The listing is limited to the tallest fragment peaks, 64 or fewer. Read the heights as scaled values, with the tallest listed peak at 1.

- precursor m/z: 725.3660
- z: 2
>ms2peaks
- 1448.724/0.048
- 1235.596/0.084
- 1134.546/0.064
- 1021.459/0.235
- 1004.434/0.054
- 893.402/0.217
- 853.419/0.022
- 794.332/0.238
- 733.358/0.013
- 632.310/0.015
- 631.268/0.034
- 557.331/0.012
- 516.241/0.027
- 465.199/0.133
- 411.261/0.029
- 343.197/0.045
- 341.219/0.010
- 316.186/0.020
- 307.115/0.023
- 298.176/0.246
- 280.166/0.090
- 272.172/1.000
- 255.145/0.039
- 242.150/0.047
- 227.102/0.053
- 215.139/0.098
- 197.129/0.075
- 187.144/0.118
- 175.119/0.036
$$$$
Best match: LTTLQVYDEDPR (0.99)
Chemical formula: C63H100N16O23
Calculated mass: 1448.7147 Da
Precursor error: +1.9 ppm
Explained intensity: 87%
Taxon: Mus musculus
Observed mass: 1448.717 Da
Order taken from the database: L1-T2, E9-D10
Fragment matches:
y1	175.119
a2	187.144
b2-H2O	197.129
b2	215.139
int. LQ	242.150
y2-NH3	255.145
y2	272.172
b3-H2O	298.176
b3	316.186
int. LQV	341.219
int. TLQ	343.197
b4-H2O	411.261
y4	516.241
b5	557.331
y5	631.268
y6	794.332
y7	893.402
y8-NH3	1004.434
y8	1021.459
y9	1134.546
y10	1235.596

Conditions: Taxon: Mus musculus. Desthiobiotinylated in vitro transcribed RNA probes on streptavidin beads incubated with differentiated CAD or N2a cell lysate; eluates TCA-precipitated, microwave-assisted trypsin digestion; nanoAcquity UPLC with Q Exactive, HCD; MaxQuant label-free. The sample: material: RNA pull-down eluate from differentiated neuronal cell lysate; extract: desthiobiotinylated RNA affinity purification. For digestion, trypsin was used. Measurements were performed with Q Exactive HF as the instrument. The peak lists were processed by MaxQuant, which moves fragments of known charge to their 1+ m/z.